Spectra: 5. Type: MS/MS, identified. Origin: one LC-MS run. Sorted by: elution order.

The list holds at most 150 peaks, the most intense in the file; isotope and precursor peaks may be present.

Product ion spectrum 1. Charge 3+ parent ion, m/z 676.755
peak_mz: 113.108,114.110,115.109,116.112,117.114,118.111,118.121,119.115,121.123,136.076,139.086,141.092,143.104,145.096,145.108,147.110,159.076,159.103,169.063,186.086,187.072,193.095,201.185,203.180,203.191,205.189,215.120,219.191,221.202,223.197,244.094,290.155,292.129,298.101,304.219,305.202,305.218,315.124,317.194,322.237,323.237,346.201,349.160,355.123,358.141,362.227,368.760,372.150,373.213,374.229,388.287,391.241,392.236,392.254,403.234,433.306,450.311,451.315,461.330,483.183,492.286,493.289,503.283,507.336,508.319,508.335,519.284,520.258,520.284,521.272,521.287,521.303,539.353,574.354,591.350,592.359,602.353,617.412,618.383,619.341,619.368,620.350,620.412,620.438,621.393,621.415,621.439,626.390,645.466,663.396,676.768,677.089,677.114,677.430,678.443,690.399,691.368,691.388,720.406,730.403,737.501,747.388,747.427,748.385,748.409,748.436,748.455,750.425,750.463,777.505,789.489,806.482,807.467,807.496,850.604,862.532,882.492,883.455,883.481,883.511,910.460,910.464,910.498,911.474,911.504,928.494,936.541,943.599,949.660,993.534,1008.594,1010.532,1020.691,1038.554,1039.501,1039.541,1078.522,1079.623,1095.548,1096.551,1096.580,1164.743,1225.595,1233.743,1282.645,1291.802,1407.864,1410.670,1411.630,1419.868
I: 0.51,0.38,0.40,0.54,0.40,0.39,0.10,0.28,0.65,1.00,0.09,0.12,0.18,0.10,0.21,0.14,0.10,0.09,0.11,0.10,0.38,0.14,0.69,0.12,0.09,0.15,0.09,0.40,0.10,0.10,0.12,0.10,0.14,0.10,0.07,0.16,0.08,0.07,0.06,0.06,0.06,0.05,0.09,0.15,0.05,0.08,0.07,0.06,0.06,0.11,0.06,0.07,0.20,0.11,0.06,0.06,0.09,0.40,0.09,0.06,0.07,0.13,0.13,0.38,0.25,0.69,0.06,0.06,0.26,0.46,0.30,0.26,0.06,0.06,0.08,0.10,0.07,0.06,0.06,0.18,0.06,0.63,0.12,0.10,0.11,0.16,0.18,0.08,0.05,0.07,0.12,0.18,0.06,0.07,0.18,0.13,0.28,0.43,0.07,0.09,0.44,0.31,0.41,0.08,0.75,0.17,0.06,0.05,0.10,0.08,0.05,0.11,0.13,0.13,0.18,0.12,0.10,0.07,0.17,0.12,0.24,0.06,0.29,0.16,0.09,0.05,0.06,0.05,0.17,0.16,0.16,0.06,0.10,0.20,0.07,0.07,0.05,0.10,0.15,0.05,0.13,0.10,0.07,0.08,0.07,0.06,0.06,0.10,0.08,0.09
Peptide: [iTRAQ8plex]-K[iTRAQ8plex]IVAGSSVGGLK[iTRAQ8plex] (90%)
Modified residues: an iTRAQ 8-plex tag on the N-terminus, an iTRAQ 8-plex tag on K1 and an iTRAQ 8-plex tag on K12
Calculated monoisotopic mass: 2027.2871 Da
Source protein: mannitol dehydrogenase (Ahy_Scaffold1g107482, A0A444WW01)
Interpreted peaks: 451.315 y1; 621.415 y3; 678.443 y4; 777.505 y5; 1008.594 y8; 1079.623 y9; 737.501 b1; 850.604 b2; 949.660 b3; 1020.691 b4; 539.353 b5++; 1164.743 b6; 626.390 b7++; 1407.864 b9; 789.489 b11++; 433.306 y1-H2O; 574.354 b6-NH3++; 1233.743 b7-H2O; 113.108 tag reporter; 114.110 tag reporter; 115.109 tag reporter; 116.112 tag reporter; 117.114 tag reporter; 118.111 tag reporter; 118.121 tag reporter; 119.115 tag reporter; 121.123 tag reporter

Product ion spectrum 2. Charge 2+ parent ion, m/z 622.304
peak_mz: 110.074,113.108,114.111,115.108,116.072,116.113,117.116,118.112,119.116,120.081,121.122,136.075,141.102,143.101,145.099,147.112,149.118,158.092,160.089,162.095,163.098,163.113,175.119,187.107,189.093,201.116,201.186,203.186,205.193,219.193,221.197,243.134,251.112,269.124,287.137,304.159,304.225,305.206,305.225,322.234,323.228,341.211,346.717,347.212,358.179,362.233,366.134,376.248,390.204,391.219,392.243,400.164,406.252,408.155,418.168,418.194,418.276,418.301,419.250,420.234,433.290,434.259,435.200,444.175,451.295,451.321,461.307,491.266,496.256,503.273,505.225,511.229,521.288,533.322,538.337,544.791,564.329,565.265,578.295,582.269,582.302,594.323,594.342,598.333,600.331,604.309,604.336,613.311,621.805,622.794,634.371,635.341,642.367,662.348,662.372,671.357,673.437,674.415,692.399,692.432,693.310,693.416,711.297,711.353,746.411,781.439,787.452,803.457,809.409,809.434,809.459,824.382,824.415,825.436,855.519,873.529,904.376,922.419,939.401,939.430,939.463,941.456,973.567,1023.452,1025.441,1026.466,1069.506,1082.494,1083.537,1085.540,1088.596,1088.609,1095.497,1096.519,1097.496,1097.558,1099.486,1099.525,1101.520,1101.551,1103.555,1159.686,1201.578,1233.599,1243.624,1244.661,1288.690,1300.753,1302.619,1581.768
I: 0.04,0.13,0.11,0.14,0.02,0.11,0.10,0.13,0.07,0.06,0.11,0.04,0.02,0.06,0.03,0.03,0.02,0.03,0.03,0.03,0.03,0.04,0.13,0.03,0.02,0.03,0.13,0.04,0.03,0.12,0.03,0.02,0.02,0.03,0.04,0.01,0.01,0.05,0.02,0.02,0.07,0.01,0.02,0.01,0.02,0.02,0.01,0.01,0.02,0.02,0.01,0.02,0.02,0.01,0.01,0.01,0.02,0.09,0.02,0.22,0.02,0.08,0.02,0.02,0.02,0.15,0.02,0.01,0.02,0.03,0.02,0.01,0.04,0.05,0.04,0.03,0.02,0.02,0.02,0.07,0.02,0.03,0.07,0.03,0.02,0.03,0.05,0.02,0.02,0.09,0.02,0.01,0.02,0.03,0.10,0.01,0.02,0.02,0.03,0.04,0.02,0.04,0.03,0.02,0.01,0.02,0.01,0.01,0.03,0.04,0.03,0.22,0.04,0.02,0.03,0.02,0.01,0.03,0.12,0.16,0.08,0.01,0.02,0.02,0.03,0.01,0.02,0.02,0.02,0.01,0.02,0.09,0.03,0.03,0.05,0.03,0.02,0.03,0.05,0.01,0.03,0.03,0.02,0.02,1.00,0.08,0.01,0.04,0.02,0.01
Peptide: [iTRAQ8plex]-DIEFMER (95%)
Modified residues: an iTRAQ 8-plex tag on the N-terminus
Calculated monoisotopic mass: 1242.6221 Da
Source protein: Obg-like ATPase 1 (Ahy_B04g069871, A0A444ZDX5)
Interpreted peaks: 175.119 y1; 304.159 y2; 435.200 y3; 582.269 y4; 711.297 y5; 824.382 y6; 420.234 b1; 533.322 b2; 662.372 b3; 809.434 b4; 1069.506 b6; 158.092 y1-NH3; 287.137 y2-NH3; 418.168 y3-NH3; 693.310 y5-H2O; 392.243 a1; 634.371 a3; 781.439 a4; 613.311 prec-H2O++; 1243.624 prec; 113.108 tag reporter; 114.111 tag reporter; 115.108 tag reporter; 116.113 tag reporter; 117.116 tag reporter; 118.112 tag reporter; 119.116 tag reporter; 121.122 tag reporter

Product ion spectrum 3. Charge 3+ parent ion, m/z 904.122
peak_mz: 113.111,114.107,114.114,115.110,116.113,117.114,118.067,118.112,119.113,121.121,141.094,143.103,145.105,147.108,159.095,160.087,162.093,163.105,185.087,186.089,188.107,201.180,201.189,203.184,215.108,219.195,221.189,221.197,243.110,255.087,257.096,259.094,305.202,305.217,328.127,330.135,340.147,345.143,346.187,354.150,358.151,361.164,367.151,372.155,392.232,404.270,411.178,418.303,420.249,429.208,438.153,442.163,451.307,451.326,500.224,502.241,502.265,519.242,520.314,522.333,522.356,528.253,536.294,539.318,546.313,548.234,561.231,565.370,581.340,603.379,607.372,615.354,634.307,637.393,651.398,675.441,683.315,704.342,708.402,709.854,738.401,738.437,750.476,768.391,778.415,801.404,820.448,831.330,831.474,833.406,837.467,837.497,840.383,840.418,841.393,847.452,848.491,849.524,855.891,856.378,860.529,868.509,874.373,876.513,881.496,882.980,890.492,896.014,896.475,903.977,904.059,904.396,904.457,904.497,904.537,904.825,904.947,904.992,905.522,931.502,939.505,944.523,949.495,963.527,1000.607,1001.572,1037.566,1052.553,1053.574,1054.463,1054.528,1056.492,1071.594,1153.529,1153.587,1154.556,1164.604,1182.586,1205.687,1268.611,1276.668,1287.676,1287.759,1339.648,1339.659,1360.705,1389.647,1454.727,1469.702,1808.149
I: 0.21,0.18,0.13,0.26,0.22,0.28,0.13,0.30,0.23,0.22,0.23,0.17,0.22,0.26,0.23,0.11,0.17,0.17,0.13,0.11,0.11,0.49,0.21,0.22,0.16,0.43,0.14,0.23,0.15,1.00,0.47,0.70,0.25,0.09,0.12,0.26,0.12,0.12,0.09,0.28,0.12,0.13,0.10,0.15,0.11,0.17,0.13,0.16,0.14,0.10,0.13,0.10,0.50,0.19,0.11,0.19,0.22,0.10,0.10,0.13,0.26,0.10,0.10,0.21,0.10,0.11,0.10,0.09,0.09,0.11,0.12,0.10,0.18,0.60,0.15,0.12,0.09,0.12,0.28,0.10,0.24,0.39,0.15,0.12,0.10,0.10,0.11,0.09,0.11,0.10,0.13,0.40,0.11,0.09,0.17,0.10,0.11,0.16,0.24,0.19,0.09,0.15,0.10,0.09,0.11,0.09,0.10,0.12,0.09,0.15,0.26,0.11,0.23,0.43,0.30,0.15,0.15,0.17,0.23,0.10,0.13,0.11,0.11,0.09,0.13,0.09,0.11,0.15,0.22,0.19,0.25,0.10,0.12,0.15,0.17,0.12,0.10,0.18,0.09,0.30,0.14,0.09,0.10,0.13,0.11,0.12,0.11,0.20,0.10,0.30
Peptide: [iTRAQ8plex]-SFADDVDVDAEGNAYVTDAK[iTRAQ8plex] (99%)
Modified residues: an iTRAQ 8-plex tag on the N-terminus and an iTRAQ 8-plex tag on K20
Calculated monoisotopic mass: 2709.3231 Da
Source protein: SMP-30/Gluconolactonase/LRE-like region domain-containing protein (Ahy_B09g096037, A0A444XHY4)
Interpreted peaks: 451.326 y1; 522.356 y2; 637.393 y3; 738.437 y4; 837.497 y5; 1071.594 y7; 539.318 b2; 840.418 b5; 1054.528 b7; 1153.587 b8; 1268.611 b9; 1339.648 b10; 1053.574 y7-H2O; 305.217 cleaved tag; 113.111 tag reporter; 114.107 tag reporter; 114.114 tag reporter; 115.110 tag reporter; 116.113 tag reporter; 117.114 tag reporter; 118.112 tag reporter; 119.113 tag reporter; 121.121 tag reporter

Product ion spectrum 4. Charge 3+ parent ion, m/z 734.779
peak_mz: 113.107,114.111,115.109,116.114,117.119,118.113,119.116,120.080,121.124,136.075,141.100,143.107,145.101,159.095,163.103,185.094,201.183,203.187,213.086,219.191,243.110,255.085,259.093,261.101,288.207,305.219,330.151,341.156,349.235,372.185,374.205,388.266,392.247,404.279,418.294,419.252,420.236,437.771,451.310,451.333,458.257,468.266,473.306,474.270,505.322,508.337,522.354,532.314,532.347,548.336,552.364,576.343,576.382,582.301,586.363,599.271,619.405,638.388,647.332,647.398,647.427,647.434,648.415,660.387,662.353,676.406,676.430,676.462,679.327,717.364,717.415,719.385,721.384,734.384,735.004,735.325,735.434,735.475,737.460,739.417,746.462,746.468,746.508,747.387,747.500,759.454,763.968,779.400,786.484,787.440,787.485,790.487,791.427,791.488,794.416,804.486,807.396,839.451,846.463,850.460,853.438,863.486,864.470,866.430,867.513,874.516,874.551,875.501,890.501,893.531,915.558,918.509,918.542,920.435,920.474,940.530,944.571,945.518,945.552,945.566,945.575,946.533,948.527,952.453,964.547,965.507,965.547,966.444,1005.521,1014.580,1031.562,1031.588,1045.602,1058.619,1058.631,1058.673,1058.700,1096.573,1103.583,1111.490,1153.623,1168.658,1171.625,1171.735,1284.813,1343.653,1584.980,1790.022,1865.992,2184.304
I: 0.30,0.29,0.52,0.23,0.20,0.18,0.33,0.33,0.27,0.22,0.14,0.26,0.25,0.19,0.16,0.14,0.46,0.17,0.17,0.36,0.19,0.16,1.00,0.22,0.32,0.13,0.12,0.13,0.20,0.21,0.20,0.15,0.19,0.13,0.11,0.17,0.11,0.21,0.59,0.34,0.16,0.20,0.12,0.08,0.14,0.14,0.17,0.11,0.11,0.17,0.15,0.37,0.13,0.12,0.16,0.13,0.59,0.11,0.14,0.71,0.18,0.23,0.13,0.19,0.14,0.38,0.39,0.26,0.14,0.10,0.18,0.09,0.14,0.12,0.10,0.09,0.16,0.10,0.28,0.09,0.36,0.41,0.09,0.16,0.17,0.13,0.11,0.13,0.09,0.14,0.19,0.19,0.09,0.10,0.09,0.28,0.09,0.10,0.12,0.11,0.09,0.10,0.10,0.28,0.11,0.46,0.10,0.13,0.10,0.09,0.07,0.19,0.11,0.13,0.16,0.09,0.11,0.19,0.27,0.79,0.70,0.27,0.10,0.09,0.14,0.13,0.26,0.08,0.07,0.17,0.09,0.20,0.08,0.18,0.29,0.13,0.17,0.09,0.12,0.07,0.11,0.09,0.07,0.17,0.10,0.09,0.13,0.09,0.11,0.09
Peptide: [iTRAQ8plex]-SLAAVQALLLNQGPAK[iTRAQ8plex] (99%)
Modified residues: an iTRAQ 8-plex tag on the N-terminus and an iTRAQ 8-plex tag on K16
Calculated monoisotopic mass: 2201.3357 Da
Interpreted peaks: 451.310 y1; 522.354 y2; 619.405 y3; 676.430 y4; 804.486 y5; 918.542 y6; 392.247 b1; 505.322 b2; 647.398 b4; 746.468 b5; 874.516 b6; 945.566 b7; 1058.631 b8; 1171.735 b9; 1284.813 b10; 1014.580 y7-NH3; 113.107 tag reporter; 114.111 tag reporter; 115.109 tag reporter; 116.114 tag reporter; 117.119 tag reporter; 118.113 tag reporter; 119.116 tag reporter

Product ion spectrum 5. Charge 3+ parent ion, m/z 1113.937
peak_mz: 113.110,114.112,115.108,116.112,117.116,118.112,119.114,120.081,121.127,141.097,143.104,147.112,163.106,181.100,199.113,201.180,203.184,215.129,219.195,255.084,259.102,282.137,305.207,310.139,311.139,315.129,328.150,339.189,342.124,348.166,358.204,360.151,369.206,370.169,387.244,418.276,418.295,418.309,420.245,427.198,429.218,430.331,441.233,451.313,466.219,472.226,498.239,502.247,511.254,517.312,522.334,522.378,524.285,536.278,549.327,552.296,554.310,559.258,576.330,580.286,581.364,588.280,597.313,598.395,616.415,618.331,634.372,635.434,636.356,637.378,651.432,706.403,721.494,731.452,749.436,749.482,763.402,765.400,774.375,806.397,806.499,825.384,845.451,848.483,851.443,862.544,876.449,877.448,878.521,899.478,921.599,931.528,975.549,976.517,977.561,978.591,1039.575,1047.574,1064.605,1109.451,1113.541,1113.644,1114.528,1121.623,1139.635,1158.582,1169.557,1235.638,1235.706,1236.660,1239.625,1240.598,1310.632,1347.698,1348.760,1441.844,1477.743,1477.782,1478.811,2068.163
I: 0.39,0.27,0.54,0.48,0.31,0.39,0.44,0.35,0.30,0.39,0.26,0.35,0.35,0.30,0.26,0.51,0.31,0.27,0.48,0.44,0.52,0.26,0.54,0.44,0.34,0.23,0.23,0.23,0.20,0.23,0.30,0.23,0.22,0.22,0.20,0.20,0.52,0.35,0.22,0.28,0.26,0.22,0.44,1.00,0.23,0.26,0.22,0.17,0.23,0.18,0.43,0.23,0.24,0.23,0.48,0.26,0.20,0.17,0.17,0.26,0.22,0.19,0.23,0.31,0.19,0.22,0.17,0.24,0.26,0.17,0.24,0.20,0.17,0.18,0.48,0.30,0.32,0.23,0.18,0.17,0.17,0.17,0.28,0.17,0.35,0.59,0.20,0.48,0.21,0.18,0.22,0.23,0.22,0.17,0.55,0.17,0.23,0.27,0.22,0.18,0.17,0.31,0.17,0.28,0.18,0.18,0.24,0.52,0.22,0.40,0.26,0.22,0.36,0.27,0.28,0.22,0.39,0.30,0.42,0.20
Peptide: [iTRAQ8plex]-IMSLIDSGNIEPTELLADMDNQIAK[iTRAQ8plex] (90%)
Modified residues: an iTRAQ 8-plex tag on the N-terminus and an iTRAQ 8-plex tag on K25
Calculated monoisotopic mass: 3338.7563 Da
Interpreted peaks: 451.313 y1; 635.434 y3; 1239.625 y20++; 418.295 b1; 549.327 b2; 636.356 b3; 749.436 b4; 862.544 b5; 977.561 b6; 1064.605 b7; 1121.623 b8; 1235.638 b9; 1348.760 b10; 1477.782 b11; 975.549 y6-NH3; 731.452 b4-H2O; 113.110 tag reporter; 114.112 tag reporter; 115.108 tag reporter; 116.112 tag reporter; 117.116 tag reporter; 118.112 tag reporter; 119.114 tag reporter

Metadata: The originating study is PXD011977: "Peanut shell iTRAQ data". Species: Arachis hypogaea. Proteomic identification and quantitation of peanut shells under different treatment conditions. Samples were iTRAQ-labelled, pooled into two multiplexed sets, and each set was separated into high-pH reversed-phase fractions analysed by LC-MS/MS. The sample: run type: fraction series; material: shell; extract: high-pH reversed-phase peptide fraction; itraq channels: mixed treatment conditions. For digestion, trypsin was used. Acquisition instrument: TripleTOF 5600.